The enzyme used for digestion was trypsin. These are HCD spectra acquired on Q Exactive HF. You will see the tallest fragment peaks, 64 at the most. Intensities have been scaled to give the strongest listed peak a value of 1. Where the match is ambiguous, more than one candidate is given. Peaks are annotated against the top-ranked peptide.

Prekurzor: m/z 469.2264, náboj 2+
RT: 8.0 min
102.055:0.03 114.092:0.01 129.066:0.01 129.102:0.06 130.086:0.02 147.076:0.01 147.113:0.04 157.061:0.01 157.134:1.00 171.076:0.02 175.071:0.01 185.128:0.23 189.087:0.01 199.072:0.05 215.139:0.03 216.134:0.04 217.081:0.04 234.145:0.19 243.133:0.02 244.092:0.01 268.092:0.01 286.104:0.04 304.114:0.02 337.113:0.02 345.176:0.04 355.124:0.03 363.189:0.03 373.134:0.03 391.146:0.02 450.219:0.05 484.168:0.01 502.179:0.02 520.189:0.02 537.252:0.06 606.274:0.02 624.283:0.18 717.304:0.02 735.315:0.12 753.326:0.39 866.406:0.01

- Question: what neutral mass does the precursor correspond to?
  936.438 Da, obtained as 2 × (m/z − 1.00728).

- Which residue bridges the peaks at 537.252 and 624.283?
  Subtraction gives 87.031, which matches the residue mass of serine (S) (87.032).

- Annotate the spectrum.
  147.11,y1 +K
234.15,y2 +S
363.19,y3 +E
450.22,y4 +S
537.25,y5 +S
624.28,y6 +S
753.33,y7 +E
866.41,y8 +I
185.13,b2 +AI
129.10,y1-H2O
130.09,y1-NH3
216.13,y2-H2O
345.18,y3-H2O
606.27,y6-H2O
735.32,y7-H2O
157.13,a2
147.08,internal-SS-CO
157.06,internal-SS-H2O
175.07,internal-SS
189.09,internal-ES-CO
199.07,internal-ES-H2O
215.14,internal-IE-CO
217.08,internal-ES
243.13,internal-IE
286.10,internal-ESS-H2O
304.11,internal-ESS
391.15,internal-ESSS
102.06,imm. E

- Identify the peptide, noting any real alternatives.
  * AIESSSESK (prob. 0.99)

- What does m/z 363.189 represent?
  Assignment for m/z 363.189: y3, i.e. the last 3 residues (ESK), charge 1+.

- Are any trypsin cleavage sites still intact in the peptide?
  The peptide contains none.

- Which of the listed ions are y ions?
  y1, y2, y3, y4, y5, y6, y7 and y8.